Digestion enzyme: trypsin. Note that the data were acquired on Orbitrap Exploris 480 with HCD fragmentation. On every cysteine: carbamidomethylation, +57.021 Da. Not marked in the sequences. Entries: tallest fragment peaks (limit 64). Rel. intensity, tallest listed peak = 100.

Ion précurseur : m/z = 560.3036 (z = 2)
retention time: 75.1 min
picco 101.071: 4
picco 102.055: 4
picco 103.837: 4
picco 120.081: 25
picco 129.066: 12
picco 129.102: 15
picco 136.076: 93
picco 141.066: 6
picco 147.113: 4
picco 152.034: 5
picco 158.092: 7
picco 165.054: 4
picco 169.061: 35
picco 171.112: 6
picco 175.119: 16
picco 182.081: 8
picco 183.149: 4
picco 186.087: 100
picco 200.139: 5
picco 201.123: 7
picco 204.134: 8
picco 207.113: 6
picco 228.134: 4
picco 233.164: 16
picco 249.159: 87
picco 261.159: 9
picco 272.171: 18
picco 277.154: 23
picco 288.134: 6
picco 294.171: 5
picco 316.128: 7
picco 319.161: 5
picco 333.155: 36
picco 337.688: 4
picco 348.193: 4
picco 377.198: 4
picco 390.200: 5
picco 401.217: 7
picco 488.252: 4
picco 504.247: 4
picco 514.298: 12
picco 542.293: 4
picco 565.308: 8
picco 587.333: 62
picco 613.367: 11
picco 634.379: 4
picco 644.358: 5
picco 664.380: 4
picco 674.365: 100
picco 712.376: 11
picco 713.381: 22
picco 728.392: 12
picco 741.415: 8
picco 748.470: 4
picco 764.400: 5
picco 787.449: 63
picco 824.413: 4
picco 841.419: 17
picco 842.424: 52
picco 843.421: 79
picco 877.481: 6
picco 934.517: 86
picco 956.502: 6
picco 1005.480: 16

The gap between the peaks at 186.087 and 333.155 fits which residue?
Subtraction gives 147.068, which matches the residue mass of phenylalanine (F) (147.068).

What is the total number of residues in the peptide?
Length: 10 residues.

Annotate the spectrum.
175.119 (y1 +R), 377.198 (y3 +AM), 587.333 (y5 +PL), 294.171 (y5^2+), 674.365 (y6 +S), 337.688 (y6^2+), 787.449 (y7 +L), 934.517 (y8 +F), 186.087 (b2 +GQ), 333.155 (b3 +F), 169.061 (b2-NH3), 316.128 (b3-NH3), 158.092 (a2), 201.123 (internal-LS), 233.164 (internal-FL-CO), 261.159 (internal-FL), 348.193 (internal-FLS), 101.071 (immonium Q), 120.081 (immonium F)

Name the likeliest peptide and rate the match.
* GQFLSPLAMR (prob. 0.99)

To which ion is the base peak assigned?
At m/z 186.087 the ion is b2, which denotes the first 2 residues (GQ), charge 1+.

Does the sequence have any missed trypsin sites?
Zero missed sites.

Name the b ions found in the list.
b2 and b3.